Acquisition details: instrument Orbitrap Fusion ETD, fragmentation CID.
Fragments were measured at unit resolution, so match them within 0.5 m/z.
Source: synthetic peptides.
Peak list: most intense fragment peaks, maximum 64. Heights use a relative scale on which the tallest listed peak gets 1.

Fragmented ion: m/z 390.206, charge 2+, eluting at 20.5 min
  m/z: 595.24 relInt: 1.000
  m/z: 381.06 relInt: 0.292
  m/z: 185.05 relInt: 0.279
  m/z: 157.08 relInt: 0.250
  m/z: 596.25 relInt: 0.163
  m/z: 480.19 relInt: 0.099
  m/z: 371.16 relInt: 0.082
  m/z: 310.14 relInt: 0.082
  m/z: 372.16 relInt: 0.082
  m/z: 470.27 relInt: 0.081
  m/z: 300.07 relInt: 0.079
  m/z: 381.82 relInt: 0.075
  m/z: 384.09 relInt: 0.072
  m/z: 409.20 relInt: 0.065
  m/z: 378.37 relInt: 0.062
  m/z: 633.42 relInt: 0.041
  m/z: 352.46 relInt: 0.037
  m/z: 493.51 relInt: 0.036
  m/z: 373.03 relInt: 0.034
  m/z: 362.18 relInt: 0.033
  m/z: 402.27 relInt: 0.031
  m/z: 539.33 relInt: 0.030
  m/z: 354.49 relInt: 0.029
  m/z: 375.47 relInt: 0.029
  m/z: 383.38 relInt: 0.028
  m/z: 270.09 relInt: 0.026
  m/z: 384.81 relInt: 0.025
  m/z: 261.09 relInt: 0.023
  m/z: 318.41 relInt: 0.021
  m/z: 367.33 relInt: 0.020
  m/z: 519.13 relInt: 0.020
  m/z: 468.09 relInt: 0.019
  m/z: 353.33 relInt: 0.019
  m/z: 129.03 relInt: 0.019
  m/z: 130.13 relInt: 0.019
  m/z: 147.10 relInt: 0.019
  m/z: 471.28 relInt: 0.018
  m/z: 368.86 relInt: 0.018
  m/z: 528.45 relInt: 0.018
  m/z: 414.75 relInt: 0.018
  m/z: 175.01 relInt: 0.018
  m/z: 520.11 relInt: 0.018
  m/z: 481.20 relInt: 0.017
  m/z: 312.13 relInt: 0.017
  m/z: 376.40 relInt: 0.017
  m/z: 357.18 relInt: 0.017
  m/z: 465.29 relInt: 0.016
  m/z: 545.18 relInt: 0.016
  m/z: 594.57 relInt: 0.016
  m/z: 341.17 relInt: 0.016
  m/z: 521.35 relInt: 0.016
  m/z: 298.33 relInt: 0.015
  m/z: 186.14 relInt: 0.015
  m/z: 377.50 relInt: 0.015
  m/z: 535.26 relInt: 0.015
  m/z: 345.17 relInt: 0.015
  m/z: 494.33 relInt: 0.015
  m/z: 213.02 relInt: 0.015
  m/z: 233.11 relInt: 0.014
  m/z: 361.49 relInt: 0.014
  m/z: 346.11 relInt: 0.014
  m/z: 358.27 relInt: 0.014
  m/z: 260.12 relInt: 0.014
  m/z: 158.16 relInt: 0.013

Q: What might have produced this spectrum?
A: AIDAVPHG, probability 99%

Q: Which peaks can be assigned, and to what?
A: 157.08 -> a2 | 185.05 -> b2 | 300.07 -> b3 | 310.14 -> y3 | 371.16 -> b4 | 381.06 -> precursor-H2O++ | 409.20 -> y4 | 470.27 -> b5 | 471.28 -> b5 13C | 480.19 -> y5 | 481.20 -> y5 13C | 539.33 -> a6 | 595.24 -> y6 | 596.25 -> y6 13C

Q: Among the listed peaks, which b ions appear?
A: b2, b3, b4 and b5.

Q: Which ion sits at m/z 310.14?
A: Identity of m/z 310.14: y3 - the last 3 residues (PHG), charge 1+.

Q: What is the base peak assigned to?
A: The peak at m/z 595.24 is the ion y6, which here means the last 6 residues (DAVPHG), charge 1+.